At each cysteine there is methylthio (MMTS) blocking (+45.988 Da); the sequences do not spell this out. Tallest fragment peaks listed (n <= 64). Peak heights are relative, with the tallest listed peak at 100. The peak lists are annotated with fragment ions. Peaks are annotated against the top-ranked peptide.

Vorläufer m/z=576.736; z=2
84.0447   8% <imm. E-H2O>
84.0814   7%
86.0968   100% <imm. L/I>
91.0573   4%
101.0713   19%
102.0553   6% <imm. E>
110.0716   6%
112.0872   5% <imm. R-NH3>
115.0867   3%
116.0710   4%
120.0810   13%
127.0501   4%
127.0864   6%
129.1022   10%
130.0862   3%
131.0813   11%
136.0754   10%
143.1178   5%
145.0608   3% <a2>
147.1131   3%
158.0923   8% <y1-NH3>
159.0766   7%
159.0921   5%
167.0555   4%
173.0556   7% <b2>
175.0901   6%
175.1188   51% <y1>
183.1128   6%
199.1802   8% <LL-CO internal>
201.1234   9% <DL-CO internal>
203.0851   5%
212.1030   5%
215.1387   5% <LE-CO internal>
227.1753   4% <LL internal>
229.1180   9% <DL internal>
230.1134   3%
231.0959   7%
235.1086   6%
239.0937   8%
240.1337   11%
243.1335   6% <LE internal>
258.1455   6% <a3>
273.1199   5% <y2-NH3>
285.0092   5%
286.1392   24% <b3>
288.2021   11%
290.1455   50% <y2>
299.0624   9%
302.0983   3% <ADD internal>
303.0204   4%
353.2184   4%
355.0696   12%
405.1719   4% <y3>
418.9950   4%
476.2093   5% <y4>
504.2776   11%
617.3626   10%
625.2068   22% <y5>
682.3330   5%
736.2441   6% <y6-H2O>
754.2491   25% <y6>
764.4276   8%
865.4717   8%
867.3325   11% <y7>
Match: GDLLECADDR (confidence 0.99)
Modifications: only the fixed ones
Bond coverage: 8 of 9
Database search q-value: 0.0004
Observed mass: 1151.457 Da
Termini: one end was not made by the enzyme

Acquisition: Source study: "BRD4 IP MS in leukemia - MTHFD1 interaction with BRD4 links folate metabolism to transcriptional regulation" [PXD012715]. Sample species: Homo sapiens. Sample conditions: strain: MV4-11; material: nuclear extract of leukemia cells; treatment: anti-BRD4 pull-down; extract: BRD4 immunopurification, on-bead digest. The protease here was trypsin. Fragmentation was carried out by HCD, with Q Exactive as the instrument.